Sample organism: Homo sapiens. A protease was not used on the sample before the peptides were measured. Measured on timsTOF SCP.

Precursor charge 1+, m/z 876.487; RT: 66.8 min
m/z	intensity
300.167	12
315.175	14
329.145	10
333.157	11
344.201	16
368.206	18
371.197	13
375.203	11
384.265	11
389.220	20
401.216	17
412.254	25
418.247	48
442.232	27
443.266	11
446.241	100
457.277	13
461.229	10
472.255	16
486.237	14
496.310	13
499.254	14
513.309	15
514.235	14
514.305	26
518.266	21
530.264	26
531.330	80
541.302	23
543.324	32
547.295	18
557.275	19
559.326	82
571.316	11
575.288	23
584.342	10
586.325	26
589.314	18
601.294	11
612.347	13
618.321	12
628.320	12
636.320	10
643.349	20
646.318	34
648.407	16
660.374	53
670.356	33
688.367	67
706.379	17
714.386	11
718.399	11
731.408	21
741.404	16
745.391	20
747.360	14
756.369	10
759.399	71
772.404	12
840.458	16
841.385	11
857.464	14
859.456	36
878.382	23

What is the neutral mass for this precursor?
It is 875.480 Da, since (m/z − 1.00728) × 1 gives that value.

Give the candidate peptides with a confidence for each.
{"GLFGALEAV": "95%"}

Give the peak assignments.
  706.379 y7
  375.203 b4
  446.241 b5
  559.326 b6
  688.367 b7
  759.399 b8
  670.356 b7-H2O
  418.247 a5
  531.330 a6
  660.374 a7
  731.408 a8
  859.456 prec-NH3
  371.197 internal GALE
  389.220 internal LFGA